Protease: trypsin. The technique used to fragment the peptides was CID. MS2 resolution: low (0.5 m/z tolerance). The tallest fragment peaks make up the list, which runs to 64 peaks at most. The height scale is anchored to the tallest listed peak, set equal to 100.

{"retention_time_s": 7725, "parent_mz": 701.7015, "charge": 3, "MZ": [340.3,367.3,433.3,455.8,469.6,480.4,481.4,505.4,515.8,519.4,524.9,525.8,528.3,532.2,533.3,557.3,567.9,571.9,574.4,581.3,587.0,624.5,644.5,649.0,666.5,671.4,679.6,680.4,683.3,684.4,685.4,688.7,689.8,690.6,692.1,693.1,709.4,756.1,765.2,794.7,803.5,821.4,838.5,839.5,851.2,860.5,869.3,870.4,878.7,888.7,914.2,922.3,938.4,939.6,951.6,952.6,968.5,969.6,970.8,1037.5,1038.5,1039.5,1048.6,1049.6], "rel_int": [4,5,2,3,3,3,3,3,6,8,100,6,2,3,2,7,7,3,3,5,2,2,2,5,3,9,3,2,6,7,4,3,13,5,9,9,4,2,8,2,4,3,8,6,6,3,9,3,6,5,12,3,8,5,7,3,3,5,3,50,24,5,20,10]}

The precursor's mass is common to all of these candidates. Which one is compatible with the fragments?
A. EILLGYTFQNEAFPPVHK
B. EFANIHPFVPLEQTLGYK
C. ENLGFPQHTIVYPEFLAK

EFANIHPFVPLEQTLGYK, labeled B.

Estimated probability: 99%
Annotation:
- 367.3: y3
- 480.4: y4
- 581.3: y5
- 709.4: y6
- 838.5: y7
- 951.6: y8
- 1048.6: y9
- 524.9: y9++
- 574.4: y10++
- 914.2: y16++
- 869.3: b15++
- 938.4: b8-H2O
- 1037.5: b9-H2O
- 839.5: y7 isotope
- 939.6: b8-H2O isotope
- 952.6: y8 isotope
- 1038.5: b9-H2O isotope
- 1049.6: y9 isotope